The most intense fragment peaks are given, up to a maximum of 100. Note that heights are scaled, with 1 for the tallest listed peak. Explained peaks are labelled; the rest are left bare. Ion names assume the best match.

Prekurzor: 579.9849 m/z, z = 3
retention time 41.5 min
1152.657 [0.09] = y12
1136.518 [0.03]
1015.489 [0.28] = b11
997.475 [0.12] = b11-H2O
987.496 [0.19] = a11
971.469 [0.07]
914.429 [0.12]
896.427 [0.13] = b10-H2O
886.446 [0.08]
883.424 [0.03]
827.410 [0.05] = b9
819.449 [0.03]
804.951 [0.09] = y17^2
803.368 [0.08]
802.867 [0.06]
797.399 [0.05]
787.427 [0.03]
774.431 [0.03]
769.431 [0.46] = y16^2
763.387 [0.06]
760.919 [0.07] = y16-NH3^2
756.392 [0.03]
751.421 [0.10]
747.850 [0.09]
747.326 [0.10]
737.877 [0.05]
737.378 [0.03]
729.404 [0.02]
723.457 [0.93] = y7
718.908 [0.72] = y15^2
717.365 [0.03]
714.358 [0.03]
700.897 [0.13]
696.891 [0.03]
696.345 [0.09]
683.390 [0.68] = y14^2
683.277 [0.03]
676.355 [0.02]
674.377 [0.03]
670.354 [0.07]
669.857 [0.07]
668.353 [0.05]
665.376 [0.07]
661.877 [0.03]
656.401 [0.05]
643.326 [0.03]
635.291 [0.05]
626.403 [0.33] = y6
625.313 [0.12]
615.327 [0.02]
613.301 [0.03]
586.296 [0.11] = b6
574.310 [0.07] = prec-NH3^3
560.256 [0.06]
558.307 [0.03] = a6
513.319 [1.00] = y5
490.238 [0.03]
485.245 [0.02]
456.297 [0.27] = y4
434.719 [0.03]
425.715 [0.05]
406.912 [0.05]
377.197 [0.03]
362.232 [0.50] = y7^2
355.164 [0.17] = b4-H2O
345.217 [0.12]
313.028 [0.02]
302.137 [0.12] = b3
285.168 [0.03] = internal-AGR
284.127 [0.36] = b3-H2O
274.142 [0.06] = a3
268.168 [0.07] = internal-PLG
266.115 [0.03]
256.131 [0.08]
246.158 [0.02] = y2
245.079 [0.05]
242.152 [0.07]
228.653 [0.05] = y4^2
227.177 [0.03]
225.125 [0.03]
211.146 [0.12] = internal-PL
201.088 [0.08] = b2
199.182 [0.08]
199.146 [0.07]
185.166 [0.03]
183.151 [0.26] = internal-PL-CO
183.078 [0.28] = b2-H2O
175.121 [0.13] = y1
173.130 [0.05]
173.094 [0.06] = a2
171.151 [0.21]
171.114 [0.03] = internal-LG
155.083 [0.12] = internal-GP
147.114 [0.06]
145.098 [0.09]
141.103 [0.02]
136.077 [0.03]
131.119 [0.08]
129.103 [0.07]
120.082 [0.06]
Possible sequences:
1) [Acetyl]-SATAGRPSGSTPLGPLAR: high
Modifications: acetylation on the N-terminus
Calculated monoisotopic mass: 1736.9169 Da
Precursor mass error: +9.2 ppm
Intensity explained: 69%
Bond coverage: 12 of 17
Observed mass: 1736.933 Da
Residues whose order the peaks leave open: G5-R6, P7-G9, S10-T11, P15-L16

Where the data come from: The analysed material came from Homo sapiens. For these spectra the fragmentation method was HCD.